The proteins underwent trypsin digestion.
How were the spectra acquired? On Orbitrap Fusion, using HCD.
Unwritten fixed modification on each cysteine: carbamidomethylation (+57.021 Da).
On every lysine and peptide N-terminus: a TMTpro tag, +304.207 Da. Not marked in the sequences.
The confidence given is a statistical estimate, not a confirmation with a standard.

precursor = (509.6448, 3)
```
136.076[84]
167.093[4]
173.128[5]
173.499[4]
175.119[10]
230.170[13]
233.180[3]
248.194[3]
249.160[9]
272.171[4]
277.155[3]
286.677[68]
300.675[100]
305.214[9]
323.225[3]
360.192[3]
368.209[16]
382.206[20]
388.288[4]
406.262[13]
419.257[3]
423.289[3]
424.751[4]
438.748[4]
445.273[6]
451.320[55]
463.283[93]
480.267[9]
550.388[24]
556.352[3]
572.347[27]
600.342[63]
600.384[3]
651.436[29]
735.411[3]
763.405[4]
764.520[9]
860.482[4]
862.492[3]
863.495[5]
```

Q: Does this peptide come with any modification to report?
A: The answer is no.

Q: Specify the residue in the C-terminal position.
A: The residue is lysine (K).

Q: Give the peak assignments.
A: 451.320 is y1 +K, 550.388 is y2 +V, 651.436 is y3 +T, 764.520 is y4 +L, 406.262 is b1 +T, 463.283 is b2 +G, 600.342 is b3 +H, 300.675 is b3++, 763.405 is b4 +Y, 382.206 is b4++, 438.748 is b5++ +L, 445.273 is b2-H2O, 480.267 is b6-H2O++, 572.347 is a3, 735.411 is a4, 249.160 is internal YL-CO, 277.155 is internal YL, 136.076 is immonium Y, 305.214 is intact tag

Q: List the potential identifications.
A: TGHYLTVK, 99%